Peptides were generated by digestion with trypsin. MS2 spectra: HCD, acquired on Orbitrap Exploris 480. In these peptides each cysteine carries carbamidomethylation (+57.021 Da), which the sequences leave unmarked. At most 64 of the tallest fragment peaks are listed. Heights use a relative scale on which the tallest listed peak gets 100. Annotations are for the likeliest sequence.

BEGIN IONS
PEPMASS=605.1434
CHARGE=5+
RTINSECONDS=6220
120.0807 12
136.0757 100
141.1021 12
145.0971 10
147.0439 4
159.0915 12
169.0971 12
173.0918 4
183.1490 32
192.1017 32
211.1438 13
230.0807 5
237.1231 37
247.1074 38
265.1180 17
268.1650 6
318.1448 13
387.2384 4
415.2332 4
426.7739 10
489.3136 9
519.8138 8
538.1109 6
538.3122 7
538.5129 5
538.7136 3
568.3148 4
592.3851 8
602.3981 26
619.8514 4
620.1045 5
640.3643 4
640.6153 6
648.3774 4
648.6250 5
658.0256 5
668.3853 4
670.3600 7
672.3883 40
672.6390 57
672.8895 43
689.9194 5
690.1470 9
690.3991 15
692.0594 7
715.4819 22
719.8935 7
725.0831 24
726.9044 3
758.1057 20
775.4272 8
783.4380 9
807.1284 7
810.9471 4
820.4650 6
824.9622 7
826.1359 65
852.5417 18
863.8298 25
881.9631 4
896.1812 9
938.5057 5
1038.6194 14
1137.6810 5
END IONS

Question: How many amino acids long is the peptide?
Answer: Residues: 26.

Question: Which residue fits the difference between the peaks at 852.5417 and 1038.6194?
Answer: The step is 186.0777; tryptophan (W) has residue mass 186.0793 and matches it.

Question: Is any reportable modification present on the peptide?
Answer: No modification to report.

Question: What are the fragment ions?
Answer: {"imm. F": 120.0807, "imm. Y": 136.0757, "internal AP-CO": 141.1021, "internal TA-CO": 145.0971, "imm. W": 159.0915, "internal AP": 169.0971, "internal TA": 173.0918, "internal PL-CO": 183.1490, "internal PL": 211.1438, "a(2)": 237.1231, "b(2)-H2O": 247.1074, "b(2)": 265.1180, "internal PLG": 268.1650, "b(3)-H2O": 318.1448, "internal PLGF": 415.2332, "y(7)^2": 426.7739, "y(4)": 489.3136, "y(8)^2": 519.8138, "y(23)^5": 538.1109, "y(23)^5 iso1": 538.3122, "y(23)^5 iso2": 538.5129, "y(23)^5 iso3": 538.7136, "y(5)": 602.3981, "y(11)^2": 689.9194, "y(17)^3": 692.0594, "y(6)": 715.4819, "y(18)^3": 725.0831, "y(19)^3": 758.1057, "y(20)^3": 807.1284, "y(21)^3": 826.1359, "y(7)": 852.5417, "y(22)^3": 863.8298, "y(23)^3": 896.1812, "y(8)": 1038.6194, "y(9)": 1137.6810}

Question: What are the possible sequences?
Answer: YTAPLGFVVTRTHAELQVWHILSVRK (99%)